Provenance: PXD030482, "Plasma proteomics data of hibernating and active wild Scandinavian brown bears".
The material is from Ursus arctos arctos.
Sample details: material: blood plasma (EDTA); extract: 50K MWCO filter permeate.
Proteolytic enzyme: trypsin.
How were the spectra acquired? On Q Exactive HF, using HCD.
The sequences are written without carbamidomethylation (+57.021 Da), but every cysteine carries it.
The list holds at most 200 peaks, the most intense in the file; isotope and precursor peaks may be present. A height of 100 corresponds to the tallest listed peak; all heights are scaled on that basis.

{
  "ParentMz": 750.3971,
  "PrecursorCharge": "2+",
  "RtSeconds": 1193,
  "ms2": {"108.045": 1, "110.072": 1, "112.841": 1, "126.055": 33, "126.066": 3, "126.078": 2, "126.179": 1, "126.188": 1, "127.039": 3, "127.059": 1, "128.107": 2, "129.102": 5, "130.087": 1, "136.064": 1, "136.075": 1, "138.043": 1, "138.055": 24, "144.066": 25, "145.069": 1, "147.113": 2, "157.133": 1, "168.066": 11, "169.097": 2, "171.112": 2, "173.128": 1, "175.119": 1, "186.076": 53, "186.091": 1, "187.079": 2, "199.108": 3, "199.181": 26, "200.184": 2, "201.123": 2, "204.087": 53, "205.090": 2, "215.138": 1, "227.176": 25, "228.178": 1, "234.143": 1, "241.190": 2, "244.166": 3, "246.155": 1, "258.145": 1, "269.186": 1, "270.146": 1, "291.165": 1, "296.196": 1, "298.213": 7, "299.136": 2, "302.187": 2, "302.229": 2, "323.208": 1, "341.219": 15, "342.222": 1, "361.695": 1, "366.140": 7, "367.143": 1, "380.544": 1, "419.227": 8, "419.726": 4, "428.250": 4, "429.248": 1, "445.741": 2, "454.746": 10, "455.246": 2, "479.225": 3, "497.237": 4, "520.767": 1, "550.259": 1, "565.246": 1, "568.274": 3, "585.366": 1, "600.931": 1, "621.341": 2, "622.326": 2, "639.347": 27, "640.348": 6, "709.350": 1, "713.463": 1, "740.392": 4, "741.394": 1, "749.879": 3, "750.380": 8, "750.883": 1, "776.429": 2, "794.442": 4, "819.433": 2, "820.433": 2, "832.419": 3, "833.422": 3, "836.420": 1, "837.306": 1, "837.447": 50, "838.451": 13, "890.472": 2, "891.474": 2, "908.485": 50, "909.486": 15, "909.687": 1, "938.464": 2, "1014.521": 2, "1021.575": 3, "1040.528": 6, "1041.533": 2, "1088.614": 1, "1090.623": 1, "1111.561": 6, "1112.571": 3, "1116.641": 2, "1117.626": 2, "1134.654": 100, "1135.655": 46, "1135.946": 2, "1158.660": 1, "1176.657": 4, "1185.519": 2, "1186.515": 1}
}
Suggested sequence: IIAPTPNSPPK + O-linked sugar of composition HexNAc1Hex1 (+365.132 Da) (site open) (very likely, 90%)
Fragment matches: 129.10 y1-H2O; 130.09 y1-NH3; 138.06 oxonium HexNAc fragment; 144.07 oxonium HexNAc fragment; 145.07 oxonium HexNAc fragment 13C; 147.11 y1; 168.07 oxonium HexNAc-2H2O; 169.10 internal-AP; 171.11 internal-PT-CO; 186.08 oxonium HexNAc-H2O; 187.08 oxonium HexNAc-H2O 13C; 199.11 internal-PT; 199.18 a2; 200.18 a2 13C; 204.09 oxonium HexNAc; 205.09 oxonium HexNAc 13C; 227.18 b2; 228.18 b2 13C; 244.17 y2; 270.15 internal-APT; 298.21 b3; 299.14 internal-PNS; 323.21 y3-H2O; 341.22 y3; 342.22 y3 13C; 361.70 y7-H2O^2+; 366.14 oxonium HexHexNAc; 367.14 oxonium HexHexNAc 13C; 419.23 y8^2+; 419.73 y8^2+ 13C; 428.25 y4; 445.74 y9-H2O^2+; 454.75 y9^2+; 455.25 y9^2+ 13C; 497.24 internal-PTPNS; 621.34 y6-H2O; 622.33 y6-NH3; 639.35 y6; 640.35 y6 13C; 740.39 y7; 741.39 y7 13C; 776.43 b8-H2O; 794.44 b8; 819.43 y8-H2O; 820.43 y8-H2O 13C; 837.45 y8; 838.45 y8 13C; 890.47 y9-H2O; 891.47 y9-H2O 13C; 908.49 y9; 909.49 y9 13C; 1021.58 y10; 1134.65 Y0; 1135.66 Y0 13C